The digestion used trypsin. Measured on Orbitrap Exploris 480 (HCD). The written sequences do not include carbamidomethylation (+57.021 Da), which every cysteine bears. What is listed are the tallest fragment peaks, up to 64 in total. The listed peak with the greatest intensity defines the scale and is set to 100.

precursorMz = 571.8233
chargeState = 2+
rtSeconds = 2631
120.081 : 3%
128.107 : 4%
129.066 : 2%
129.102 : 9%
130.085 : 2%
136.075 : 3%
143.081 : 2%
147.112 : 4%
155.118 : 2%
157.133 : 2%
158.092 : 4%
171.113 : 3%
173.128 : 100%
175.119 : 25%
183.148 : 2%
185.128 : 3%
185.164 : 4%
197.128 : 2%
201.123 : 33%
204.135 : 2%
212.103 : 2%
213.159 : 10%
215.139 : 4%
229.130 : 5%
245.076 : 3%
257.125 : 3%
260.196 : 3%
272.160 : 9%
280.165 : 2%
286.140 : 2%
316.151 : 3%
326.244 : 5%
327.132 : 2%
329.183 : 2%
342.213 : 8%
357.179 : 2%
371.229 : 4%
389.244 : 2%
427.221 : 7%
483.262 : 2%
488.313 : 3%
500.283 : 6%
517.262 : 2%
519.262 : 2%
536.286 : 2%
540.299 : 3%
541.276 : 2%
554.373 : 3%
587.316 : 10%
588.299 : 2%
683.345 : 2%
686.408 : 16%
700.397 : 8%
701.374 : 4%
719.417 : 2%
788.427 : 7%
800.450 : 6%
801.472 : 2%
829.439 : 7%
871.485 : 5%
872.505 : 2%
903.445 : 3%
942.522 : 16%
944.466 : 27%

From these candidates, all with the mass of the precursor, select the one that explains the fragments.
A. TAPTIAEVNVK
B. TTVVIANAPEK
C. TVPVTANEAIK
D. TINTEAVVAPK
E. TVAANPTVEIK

Result: E, TVAANPTVEIK. Matches (b and y ions) = 1 for A, 1 for B, 4 for C, 3 for D and 8 for E.

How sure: very strong
Fragment ions: 129.10 -> y1-H2O+, 130.09 -> y1-NH3+, 143.08 -> int(AA), 147.11 -> y1+, 171.11 -> int(VA), 173.13 -> a2+, 201.12 -> b2+, 212.10 -> int(NP), 257.13 -> int(AAN), 260.20 -> y2+, 272.16 -> b3+, 371.23 -> y3-H2O+, 427.22 -> int(PTVE), 536.29 -> b6-H2O+, 540.30 -> int(PTVEI), 686.41 -> y6+, 800.45 -> y7+, 871.49 -> y8+, 942.52 -> y9+